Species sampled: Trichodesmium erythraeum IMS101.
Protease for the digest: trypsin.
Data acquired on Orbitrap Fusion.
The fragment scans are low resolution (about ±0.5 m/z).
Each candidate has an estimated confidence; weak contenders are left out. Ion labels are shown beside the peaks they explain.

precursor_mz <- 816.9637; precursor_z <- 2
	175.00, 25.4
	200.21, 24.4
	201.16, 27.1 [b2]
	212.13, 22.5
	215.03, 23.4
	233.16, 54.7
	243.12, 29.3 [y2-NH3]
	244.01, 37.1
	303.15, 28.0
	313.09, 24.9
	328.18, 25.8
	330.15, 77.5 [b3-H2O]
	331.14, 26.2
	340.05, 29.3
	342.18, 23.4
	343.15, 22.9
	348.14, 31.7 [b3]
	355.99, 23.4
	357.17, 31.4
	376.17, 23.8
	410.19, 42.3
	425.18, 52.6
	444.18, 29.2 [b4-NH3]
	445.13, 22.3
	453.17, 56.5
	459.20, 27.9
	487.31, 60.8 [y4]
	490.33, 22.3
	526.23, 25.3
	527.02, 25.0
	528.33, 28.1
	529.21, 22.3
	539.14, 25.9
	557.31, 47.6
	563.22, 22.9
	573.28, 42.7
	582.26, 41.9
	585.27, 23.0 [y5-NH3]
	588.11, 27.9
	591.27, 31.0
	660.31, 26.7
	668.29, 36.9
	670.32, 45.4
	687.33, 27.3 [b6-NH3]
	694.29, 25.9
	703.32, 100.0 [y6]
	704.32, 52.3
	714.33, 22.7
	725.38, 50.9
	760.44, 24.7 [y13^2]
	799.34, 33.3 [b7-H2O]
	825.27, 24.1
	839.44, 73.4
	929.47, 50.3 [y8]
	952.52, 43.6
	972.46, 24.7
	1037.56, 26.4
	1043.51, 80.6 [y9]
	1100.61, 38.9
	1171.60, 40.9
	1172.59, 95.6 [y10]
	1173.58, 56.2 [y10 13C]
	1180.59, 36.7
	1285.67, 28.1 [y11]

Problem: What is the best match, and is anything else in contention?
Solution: ISFIENILTDLNIK
Estimated probability: 0.99
Close rivals: none

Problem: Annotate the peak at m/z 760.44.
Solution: For m/z 760.44, the assignment is y13^2: the last 13 residues (SFIENILTDLNIK), charge 2+.

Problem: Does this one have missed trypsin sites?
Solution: Zero missed sites.

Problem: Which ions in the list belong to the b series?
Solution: b2 and b3.